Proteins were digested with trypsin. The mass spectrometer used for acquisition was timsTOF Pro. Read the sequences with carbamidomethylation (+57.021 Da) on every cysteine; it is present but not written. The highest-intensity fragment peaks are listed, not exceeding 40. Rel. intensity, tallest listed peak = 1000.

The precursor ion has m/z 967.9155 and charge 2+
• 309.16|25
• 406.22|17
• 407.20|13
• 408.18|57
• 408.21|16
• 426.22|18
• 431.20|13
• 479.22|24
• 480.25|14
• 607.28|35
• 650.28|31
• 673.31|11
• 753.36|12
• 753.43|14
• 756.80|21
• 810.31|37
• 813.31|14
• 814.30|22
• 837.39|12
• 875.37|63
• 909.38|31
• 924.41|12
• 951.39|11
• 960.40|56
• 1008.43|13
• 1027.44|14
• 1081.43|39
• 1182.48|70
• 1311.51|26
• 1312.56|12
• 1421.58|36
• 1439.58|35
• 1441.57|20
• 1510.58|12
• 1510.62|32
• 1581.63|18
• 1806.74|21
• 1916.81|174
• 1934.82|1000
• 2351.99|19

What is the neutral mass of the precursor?
First m/z − 1.00728, then × 2: 1933.816 Da.

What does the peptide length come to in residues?
The peptide is 18 residues long.

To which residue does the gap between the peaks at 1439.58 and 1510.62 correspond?
Observed difference: 71.04. Matching residue: alanine (A). Residue mass: 71.04.

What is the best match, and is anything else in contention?
QGPAAAQETGDVCEDCVK [very high, 99%]

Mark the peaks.
precursor+ at 1934.82, y10+ at 1182.48, y16++ at 875.37, b5-NH3+ at 408.18, y9+ at 1081.43, y6+ at 810.31, y12-H2O+ at 1421.58, b7-NH3+ at 607.28, y12+ at 1439.58, y13+ at 1510.62, y5+ at 650.28, y7+ at 909.38, y11+ at 1311.51, b6-NH3+ at 479.22, y17+ at 1806.74, y14+ at 1581.63, y3+ at 406.22, b11-H2O+ at 1008.43, b5-H2O+ at 407.20, b9-NH3+ at 837.39, b8+ at 753.36

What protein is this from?
Prosaposin (PSAP, A0A674EX10, Salmo trutta), residues 192 to 209.

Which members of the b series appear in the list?
b8.

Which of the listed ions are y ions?
y3, y5, y6, y7, y9, y10, y11, y12, y13, y14, y16 and y17.